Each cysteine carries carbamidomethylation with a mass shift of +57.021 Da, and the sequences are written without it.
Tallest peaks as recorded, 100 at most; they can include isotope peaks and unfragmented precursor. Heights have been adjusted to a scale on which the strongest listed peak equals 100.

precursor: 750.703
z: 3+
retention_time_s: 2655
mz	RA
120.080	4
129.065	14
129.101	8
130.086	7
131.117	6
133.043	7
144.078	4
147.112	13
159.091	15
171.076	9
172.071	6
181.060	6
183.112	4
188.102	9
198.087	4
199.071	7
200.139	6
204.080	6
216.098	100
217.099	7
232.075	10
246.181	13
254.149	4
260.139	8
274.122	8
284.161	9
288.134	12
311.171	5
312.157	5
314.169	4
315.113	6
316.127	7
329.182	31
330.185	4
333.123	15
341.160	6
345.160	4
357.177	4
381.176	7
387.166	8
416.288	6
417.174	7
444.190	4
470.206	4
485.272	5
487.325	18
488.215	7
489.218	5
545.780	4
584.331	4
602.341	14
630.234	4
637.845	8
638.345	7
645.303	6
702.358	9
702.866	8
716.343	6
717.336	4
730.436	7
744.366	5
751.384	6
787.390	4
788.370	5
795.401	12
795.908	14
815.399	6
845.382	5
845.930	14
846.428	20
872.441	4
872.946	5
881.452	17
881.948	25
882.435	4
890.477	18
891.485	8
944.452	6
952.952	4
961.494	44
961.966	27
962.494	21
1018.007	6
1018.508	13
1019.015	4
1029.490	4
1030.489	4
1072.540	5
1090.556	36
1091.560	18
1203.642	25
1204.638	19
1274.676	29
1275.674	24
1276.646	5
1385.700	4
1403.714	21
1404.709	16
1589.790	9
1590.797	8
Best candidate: TNLCATWEALEACKDAGLVK (confidence 0.99)
Modifications: only the fixed ones | Calculated mass: 2249.0820 Da | Matched intensity: 76% | Protein's organism: Mus musculus | Precursor neutral mass: 2249.087 Da
Annotation: internal AG = 129.065 | y1-H2O = 129.101 | y1-NH3 = 130.086 | imm C(cam) = 133.043 | y1 = 147.112 | imm W = 159.091 | a2 = 188.102 | b2-H2O = 198.087 | b2-NH3 = 199.071 | internal CA-CO = 204.080 | b2 = 216.098 | b2 M+1 = 217.099 | internal CA = 232.075 | y2 = 246.181 | internal TW-CO = 260.139 | internal LC = 274.122 | internal TW = 288.134 | b3-H2O = 311.171 | b3-NH3 = 312.157 | internal EAL = 314.169 | internal CAT-H2O = 315.113 | internal WE = 316.127 | b3 = 329.182 | b3 M+1 = 330.185 | internal CAT = 333.123 | internal LCA = 345.160 | internal DAGL = 357.177 | internal WEA = 387.166 | y4 = 416.288 | internal TWE = 417.174 | y5 = 487.325 | internal ATWE = 488.215 | y10++ = 545.780 | y6-H2O = 584.331 | y6 = 602.341 | y12++ = 637.845 | y12++ M+1 = 638.345 | y13++ = 702.358 | y13++ M+1 = 702.866 | y7 = 730.436 | y14++ = 795.401 | y14++ M+1 = 795.908 | y15++ = 845.930 | y15++ M+1 = 846.428 | y16-H2O++ = 872.441 | y16-H2O++ M+1 = 872.946 | y16++ = 881.452 | y16++ M+1 = 881.948 | y8 = 890.477 | y8 M+1 = 891.485 | y17-NH3++ = 952.952 | y18++ = 1018.007 | y18++ M+1 = 1018.508 | y18++ M+2 = 1019.015 | y10-H2O = 1072.540 | y10 = 1090.556 | y10 M+1 = 1091.560 | y11 = 1203.642 | y11 M+1 = 1204.638 | y12 = 1274.676 | y12 M+1 = 1275.674 | y13-H2O = 1385.700 | y13 = 1403.714 | y13 M+1 = 1404.709 | y14 = 1589.790 | y14 M+1 = 1590.797

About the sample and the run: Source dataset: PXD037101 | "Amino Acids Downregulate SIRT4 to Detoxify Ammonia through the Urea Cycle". Derived from Mus musculus. Experimental condition: material: liver; extract: carbamyl-lysine peptide immunoenrichment. Protease for the digest: trypsin. Acquisition details: instrument Orbitrap Fusion Lumos, fragmentation HCD.